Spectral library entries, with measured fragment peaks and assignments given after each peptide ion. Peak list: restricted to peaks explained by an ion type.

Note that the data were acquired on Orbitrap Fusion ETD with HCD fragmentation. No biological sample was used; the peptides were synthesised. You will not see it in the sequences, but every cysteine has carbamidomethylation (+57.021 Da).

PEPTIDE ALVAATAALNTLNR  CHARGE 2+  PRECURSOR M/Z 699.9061
143.118	4	VA-CO internal
157.134	32	a2
171.113	12	VA internal
173.092	4	AT internal
175.119	16	y1
185.128	64	b2
213.161	6	LV internal
216.098	5	NT internal
228.134	5	LN internal
242.150	5	VAA internal
256.165	6	AAL internal
284.196	52	b3
289.163	11	y2
327.237	8	a4
355.234	29	b4
357.212	4	TAAL internal
426.272	6	b5
503.291	7	y4
509.303	13	b6-H2O
513.790	5	y10-H2O²⁺
527.320	5	b6
580.344	7	b7-H2O
598.843	13	y12-H2O²⁺
617.338	46	y5
730.418	55	y6
784.434	4	y7-NH3
801.457	90	y7
872.492	66	y8
973.542	100	y9
1026.559	15	y10-H2O
1044.577	67	y10
1097.600	7	y11-H2O
1115.615	70	y11
1214.678	14	y12
Probability: 99%

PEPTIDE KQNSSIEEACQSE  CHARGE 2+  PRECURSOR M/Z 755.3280
101.071	11	Imm-Q
102.055	7	Imm-E
133.042	21	Imm-C(cam)
148.060	21	y1
217.080	9	y2-H2O
235.091	79	y2
289.096	58	CQ internal
345.142	38	y3-H2O
346.125	9	y3-NH3
363.152	10	y3
458.725	14	b8²⁺
505.175	11	y4-H2O
506.152	15	y4-NH3
523.183	19	y4
640.352	12	b6-H2O
658.354	37	b6
681.796	11	b12²⁺
787.395	51	b7
916.431	51	b8
969.468	14	b9-H2O
987.473	100	b9
1147.498	41	b10
1275.559	16	b11
Probability: 99%